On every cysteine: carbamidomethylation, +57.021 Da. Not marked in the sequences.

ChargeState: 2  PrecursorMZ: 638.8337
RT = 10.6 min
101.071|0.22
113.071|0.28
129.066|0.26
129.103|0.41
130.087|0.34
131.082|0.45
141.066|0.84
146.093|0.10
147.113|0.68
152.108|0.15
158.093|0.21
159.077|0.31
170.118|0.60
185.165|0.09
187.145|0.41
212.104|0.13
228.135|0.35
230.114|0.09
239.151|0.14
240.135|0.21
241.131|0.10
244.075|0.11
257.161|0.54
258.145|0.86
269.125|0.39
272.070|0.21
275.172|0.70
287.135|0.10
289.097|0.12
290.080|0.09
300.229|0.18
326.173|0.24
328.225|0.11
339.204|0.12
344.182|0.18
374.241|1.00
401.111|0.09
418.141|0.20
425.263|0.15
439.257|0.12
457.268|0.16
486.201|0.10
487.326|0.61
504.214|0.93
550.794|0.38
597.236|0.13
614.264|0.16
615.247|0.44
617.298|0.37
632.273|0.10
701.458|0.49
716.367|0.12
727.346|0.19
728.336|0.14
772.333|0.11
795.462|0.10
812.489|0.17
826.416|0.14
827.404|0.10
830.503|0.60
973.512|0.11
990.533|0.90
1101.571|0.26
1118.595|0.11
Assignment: GTQCEK(+86.04)IVQK
Certainty: probable, 90%
Error: +2.8 ppm
Intensity explained: 76%
Source protein: Adenylate kinase isoenzyme 1 (Ak1, Q9R0Y5)
Protein's organism: Mus musculus
Neutral mass: 1275.653 Da
Fragment matches:
101.071|0.22 = Imm-Q
113.071|0.28 = unknown
129.066|0.26 = unknown
129.103|0.41 = y1-18
130.087|0.34 = y1-17
131.082|0.45 = a2
141.066|0.84 = b2-18
146.093|0.10 = unknown
147.113|0.68 = y1
152.108|0.15 = unknown
158.093|0.21 = unknown
159.077|0.31 = b2
170.118|0.60 = unknown
185.165|0.09 = unknown
187.145|0.41 = unknown
212.104|0.13 = internal TQ-18
228.135|0.35 = internal VQ
230.114|0.09 = internal TQ
239.151|0.14 = unknown
240.135|0.21 = unknown
241.131|0.10 = unknown
244.075|0.11 = unknown
257.161|0.54 = y2-18
258.145|0.86 = y2-17
269.125|0.39 = b3-18
272.070|0.21 = internal CE-18
275.172|0.70 = y2
287.135|0.10 = b3
289.097|0.12 = internal QC
290.080|0.09 = internal CE
300.229|0.18 = internal K(+86.04)I-28
326.173|0.24 = internal EK(+86.04)-18
328.225|0.11 = internal K(+86.04)I
339.204|0.12 = unknown
344.182|0.18 = internal EK(+86.04)
374.241|1.00 = y3
401.111|0.09 = unknown
418.141|0.20 = internal QCE
425.263|0.15 = unknown
439.257|0.12 = internal EK(+86.04)I-18
457.268|0.16 = internal EK(+86.04)I
486.201|0.10 = internal CEK(+86.04)-18
487.326|0.61 = y4
504.214|0.93 = internal CEK(+86.04)
550.794|0.38 = y8-18(2+)
597.236|0.13 = unknown
614.264|0.16 = unknown
615.247|0.44 = unknown
617.298|0.37 = internal CEK(+86.04)I
632.273|0.10 = internal QCEK(+86.04)
701.458|0.49 = y5
716.367|0.12 = unknown
727.346|0.19 = unknown
728.336|0.14 = unknown
772.333|0.11 = b6-18
795.462|0.10 = unknown
812.489|0.17 = y6-18
826.416|0.14 = unknown
827.404|0.10 = unknown
830.503|0.60 = y6
973.512|0.11 = y7-17
990.533|0.90 = y7
1101.571|0.26 = y8-17
1118.595|0.11 = y8

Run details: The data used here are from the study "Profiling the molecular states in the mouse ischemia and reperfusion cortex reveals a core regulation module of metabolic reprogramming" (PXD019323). Origin (species): Mus musculus. Digested with trypsin. Instrument and fragmentation method: Q Exactive Plus, HCD.